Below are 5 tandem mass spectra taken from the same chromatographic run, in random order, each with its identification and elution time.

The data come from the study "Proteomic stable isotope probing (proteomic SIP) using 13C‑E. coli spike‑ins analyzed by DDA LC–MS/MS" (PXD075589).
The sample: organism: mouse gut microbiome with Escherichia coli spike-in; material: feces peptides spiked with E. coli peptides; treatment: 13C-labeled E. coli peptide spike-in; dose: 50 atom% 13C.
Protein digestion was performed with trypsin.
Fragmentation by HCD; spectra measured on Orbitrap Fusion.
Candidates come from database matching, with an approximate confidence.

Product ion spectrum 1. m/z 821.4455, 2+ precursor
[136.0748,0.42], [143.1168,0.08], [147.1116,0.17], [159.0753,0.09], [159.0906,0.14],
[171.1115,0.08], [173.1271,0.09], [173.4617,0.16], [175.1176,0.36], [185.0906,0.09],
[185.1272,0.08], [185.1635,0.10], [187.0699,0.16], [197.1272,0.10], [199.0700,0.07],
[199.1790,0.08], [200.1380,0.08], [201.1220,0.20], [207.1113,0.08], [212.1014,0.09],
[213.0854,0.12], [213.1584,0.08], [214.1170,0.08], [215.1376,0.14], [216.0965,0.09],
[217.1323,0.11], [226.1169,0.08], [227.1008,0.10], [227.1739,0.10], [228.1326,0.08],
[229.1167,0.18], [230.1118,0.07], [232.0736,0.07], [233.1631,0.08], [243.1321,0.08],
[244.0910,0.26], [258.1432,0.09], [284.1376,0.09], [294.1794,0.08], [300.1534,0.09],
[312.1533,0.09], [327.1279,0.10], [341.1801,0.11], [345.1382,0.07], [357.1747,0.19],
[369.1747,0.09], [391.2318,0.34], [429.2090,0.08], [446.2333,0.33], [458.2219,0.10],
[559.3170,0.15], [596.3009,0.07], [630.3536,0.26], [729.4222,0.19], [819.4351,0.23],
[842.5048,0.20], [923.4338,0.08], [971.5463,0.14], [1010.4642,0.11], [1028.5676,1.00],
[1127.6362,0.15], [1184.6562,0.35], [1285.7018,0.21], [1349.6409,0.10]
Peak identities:
y1	175.1176
y4	446.2333
y5	559.3170
y6	630.3536
y7	729.4222
y8	842.5048
y9	971.5463
y10	1028.5676
y11	1127.6362
y12	1184.6562
y13	1285.7018
b2	229.1167
b3	357.1747
b4	458.2219
y4-NH3	429.2090
b6-H2O	596.3009
a2	201.1220
internal VA-CO	143.1168
internal TG	159.0753
internal VA	171.1115
internal AI	185.1272
internal LV-CO	185.1635
internal GE	187.0699
internal QT-H2O	212.1014
internal LV	213.1584
internal GVG	214.1170
internal EL-CO	215.1376
internal DQ-CO	216.0965
internal QT	230.1118
internal EL	243.1321
internal DQ	244.0910
internal TGV	258.1432
internal GEL	300.1534
internal DQT-H2O	327.1279
internal DQT	345.1382
Call: LDQTGVGELVAIAAER, very strong
Retention time: 68.3 min

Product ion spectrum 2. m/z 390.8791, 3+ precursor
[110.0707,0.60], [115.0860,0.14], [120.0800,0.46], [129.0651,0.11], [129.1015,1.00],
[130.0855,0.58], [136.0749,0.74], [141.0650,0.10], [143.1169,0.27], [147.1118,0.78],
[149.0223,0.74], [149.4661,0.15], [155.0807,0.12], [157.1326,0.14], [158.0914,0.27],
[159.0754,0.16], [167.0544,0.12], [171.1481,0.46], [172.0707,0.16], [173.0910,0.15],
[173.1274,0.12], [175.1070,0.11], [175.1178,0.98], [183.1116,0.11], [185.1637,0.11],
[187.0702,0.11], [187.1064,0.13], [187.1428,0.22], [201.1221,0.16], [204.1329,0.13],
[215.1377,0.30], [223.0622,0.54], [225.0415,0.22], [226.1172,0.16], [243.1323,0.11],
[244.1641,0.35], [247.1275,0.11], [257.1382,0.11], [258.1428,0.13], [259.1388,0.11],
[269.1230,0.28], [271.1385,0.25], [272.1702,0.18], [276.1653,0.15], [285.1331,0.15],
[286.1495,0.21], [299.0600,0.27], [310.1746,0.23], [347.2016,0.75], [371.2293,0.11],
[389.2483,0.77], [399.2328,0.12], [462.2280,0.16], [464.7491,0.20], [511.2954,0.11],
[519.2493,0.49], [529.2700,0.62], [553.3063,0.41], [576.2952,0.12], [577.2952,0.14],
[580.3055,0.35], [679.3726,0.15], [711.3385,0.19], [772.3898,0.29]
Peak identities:
y1	175.1178
y2	276.1653
y3	347.2016
y4	462.2280
y5	519.2493
y8	772.3898
y9^2	464.7491
y10^2	529.2700
b2	243.1323
b3	399.2328
b5	553.3063
y1-NH3	158.0914
y2-NH3	259.1388
a2	215.1377
Call: IERPGVGDATR, very strong
Retention time: 11.0 min

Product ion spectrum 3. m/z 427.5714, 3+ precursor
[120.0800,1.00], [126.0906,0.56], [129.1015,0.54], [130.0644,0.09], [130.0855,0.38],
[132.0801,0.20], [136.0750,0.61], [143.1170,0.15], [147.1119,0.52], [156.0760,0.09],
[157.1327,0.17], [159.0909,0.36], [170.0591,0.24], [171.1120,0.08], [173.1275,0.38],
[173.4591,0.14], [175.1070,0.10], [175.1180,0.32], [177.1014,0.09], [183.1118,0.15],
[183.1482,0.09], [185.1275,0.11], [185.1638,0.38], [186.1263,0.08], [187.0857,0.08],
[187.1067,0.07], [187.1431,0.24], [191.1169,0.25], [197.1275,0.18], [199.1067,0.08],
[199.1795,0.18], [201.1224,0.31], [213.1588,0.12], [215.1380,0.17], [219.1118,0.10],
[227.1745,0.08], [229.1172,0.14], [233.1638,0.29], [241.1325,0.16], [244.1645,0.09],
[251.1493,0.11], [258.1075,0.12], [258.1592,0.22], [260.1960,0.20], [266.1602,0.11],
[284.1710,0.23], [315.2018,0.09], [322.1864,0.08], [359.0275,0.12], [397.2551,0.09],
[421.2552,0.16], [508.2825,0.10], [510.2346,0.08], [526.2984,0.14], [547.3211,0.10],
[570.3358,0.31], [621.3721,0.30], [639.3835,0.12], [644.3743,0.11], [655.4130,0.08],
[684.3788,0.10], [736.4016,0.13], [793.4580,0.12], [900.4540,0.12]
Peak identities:
y1	147.1119
y2	284.1710
y3	397.2551
y4	526.2984
y5	639.3835
y7	793.4580
y1-H2O	129.1015
y1-NH3	130.0855
y2-H2O	266.1602
y4-H2O	508.2825
y5-H2O	621.3721
a2	258.1592
Imm-W	159.0909
Call: WVTTGPLEIHK, very strong
Retention time: 35.0 min

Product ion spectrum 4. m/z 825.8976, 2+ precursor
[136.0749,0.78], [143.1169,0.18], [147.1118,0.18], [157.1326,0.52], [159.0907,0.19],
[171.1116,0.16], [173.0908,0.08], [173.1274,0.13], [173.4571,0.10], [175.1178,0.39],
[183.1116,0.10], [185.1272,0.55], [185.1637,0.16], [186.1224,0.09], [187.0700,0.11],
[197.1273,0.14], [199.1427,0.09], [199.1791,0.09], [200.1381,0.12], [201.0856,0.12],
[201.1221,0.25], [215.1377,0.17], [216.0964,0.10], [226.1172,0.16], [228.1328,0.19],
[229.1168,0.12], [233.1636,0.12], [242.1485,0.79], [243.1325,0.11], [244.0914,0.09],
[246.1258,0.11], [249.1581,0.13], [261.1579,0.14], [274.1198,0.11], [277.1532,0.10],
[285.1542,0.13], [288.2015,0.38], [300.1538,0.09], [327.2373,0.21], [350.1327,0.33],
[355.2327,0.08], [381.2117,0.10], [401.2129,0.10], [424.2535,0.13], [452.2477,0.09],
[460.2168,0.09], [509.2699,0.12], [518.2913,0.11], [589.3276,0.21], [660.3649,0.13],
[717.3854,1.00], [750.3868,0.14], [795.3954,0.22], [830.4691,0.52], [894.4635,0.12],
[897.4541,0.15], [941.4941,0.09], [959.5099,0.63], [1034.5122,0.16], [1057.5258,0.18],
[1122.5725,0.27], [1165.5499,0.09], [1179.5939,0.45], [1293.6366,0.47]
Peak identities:
y1	147.1118
y3	381.2117
y8	795.3954
y9	894.4635
y10	1057.5258
b2	187.0700
b3	350.1327
y2-NH3	277.1532
Imm-Y	136.0749
Call: GEYMLYVGNSGVSFK, very strong
Retention time: 59.0 min

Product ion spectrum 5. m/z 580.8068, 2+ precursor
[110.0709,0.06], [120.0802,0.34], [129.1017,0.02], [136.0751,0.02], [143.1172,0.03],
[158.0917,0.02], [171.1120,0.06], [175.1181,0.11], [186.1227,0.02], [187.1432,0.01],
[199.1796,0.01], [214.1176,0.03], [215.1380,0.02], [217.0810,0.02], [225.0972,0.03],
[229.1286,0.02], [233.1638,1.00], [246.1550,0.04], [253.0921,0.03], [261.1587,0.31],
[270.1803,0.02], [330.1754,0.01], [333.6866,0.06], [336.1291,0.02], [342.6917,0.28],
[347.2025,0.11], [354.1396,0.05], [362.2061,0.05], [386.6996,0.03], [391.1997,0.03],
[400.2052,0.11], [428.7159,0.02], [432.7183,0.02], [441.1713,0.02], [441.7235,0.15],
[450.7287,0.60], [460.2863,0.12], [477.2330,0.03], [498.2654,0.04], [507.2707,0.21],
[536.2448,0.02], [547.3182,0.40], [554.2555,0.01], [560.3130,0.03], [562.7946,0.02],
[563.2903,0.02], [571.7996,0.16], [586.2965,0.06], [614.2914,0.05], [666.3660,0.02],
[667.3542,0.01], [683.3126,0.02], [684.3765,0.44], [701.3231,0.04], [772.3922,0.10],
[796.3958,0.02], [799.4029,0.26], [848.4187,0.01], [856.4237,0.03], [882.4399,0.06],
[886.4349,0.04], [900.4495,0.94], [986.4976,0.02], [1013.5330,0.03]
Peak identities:
y1	175.1181
y2	246.1550
y3	347.2025
y4	460.2863
y5	547.3182
y6	684.3765
y6^2	342.6917
y7	799.4029
y7^2	400.2052
y8	900.4495
y8^2	450.7287
y9	1013.5330
y9^2	507.2707
b2	261.1587
b3	362.2061
b4	477.2330
b5	614.2914
b6	701.3231
b9	986.4976
y1-NH3	158.0917
y2-NH3	229.1286
y3-NH3	330.1754
y6-H2O	666.3660
y6-NH3	667.3542
y6-H2O^2	333.6866
y7-H2O^2	391.1997
y8-H2O	882.4399
y8-H2O^2	441.7235
y9-H2O^2	498.2654
b6-H2O	683.3126
b7-H2O	796.3958
a2	233.1638
a5	586.2965
precursor-H2O^2	571.7996
internal IT-CO	187.1432
internal IT	215.1380
internal TD	217.0810
internal HS	225.0972
internal DH	253.0921
internal TDH-H2O	336.1291
internal TDH	354.1396
internal TDHS	441.1713
Imm-H	110.0709
Imm-F	120.0802
Call: FITDHSITAR, very strong
Retention time: 19.5 min